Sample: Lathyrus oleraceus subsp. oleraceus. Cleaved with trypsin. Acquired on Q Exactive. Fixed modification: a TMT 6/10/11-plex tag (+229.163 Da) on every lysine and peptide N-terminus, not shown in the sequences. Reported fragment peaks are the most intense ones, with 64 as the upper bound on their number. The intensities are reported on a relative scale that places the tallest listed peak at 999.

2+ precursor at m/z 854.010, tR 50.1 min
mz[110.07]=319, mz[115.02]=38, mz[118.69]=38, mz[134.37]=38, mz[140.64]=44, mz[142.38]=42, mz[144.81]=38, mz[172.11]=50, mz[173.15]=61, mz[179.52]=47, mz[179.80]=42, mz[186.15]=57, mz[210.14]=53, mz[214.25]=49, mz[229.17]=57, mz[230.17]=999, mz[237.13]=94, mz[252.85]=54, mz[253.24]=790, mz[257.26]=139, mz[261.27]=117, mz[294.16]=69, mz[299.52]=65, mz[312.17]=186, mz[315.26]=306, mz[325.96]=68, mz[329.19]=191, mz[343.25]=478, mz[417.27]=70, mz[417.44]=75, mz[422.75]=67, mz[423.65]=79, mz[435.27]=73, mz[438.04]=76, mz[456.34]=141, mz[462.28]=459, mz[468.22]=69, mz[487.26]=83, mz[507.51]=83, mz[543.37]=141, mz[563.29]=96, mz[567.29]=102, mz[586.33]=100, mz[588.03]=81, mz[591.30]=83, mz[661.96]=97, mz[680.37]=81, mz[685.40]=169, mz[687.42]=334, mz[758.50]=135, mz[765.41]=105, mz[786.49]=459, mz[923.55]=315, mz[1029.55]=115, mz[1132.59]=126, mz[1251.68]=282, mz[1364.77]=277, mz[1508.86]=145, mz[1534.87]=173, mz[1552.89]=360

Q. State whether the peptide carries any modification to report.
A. No.

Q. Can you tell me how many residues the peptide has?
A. Residue count: 15.

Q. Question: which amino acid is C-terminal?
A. Arginine (R)

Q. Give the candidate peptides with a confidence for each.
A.
* ILSSGVHVVVGTPGR: almost certain

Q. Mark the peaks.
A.
* 230.17 = whole tag
* 343.25 = b1
* 462.28 = b7^2+
* 786.49 = b6
* 687.42 = b5
* 110.07 = imm. H
* 923.55 = b7
* 315.26 = a1
* 1251.68 = y13
* 1364.77 = y14
* 329.19 = y3
* 312.17 = y3-NH3
* 685.40 = y7
* 456.34 = b2
* 543.37 = b3
* 758.50 = a6
* 586.33 = y6
* 237.13 = VH internal
* 487.26 = y5
* 435.27 = VHVV internal
* 294.16 = GVH internal

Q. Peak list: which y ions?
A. y3, y5, y6, y7, y13 and y14.

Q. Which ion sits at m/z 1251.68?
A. The signal at m/z 1251.68 is annotated y13: the last 13 residues (SSGVHVVVGTPGR), charge 1+.

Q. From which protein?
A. RNA helicase (KIW84_013648, Q8H1A5, Pisum sativum), residues 154 to 168; number of other genes with the same peptide: 1.